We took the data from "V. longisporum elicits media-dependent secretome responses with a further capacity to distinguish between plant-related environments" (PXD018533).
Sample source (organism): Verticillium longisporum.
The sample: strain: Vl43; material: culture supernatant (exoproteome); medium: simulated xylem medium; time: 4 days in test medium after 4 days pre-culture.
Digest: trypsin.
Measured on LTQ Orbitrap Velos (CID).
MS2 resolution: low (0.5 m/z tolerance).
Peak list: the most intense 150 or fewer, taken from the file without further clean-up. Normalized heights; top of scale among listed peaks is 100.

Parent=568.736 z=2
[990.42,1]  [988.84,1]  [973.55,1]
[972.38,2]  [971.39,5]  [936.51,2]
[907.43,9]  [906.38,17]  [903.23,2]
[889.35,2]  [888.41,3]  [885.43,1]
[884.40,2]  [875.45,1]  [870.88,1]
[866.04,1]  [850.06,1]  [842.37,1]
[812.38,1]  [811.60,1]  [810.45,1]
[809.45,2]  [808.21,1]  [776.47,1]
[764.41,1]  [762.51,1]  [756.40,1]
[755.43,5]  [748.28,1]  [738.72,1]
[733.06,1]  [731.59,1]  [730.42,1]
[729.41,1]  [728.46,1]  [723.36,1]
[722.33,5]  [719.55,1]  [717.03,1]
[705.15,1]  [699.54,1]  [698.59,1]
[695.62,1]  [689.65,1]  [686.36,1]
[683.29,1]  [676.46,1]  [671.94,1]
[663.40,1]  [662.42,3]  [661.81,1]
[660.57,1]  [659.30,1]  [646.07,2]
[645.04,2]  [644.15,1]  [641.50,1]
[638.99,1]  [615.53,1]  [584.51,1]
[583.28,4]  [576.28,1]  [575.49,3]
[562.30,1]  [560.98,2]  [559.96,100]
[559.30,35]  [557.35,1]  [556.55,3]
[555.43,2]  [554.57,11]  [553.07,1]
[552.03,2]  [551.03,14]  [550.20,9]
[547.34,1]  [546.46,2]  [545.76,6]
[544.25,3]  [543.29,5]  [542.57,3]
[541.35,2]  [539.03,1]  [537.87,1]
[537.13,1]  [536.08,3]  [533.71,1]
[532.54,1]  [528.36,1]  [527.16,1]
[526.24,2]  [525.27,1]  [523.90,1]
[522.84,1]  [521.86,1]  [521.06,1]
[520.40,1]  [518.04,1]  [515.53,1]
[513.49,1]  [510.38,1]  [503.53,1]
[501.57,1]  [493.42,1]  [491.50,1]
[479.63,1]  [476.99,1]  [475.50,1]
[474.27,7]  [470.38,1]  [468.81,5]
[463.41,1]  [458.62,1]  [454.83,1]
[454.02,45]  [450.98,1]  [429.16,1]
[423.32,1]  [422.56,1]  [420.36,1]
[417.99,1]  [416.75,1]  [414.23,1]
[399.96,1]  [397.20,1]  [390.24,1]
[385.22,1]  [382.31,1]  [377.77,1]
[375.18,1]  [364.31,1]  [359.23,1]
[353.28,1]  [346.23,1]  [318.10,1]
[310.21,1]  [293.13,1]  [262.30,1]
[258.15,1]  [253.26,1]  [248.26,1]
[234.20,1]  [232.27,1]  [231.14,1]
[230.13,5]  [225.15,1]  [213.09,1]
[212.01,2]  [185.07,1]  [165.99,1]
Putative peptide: [+27.9949]-HSEGDYWSK
Confidence: 0.75
Not ruled out: something else (prob. 0.25)
Interpreted peaks: b5-H2O at 536.08 | b5-H2O M+1 at 537.13 | parent-H2O²⁺ at 559.96 | y4 at 583.28 | y6 at 755.43 | y6 M+1 at 756.40 | y7 at 884.40 | y7 M+1 at 885.43 | y8 at 971.39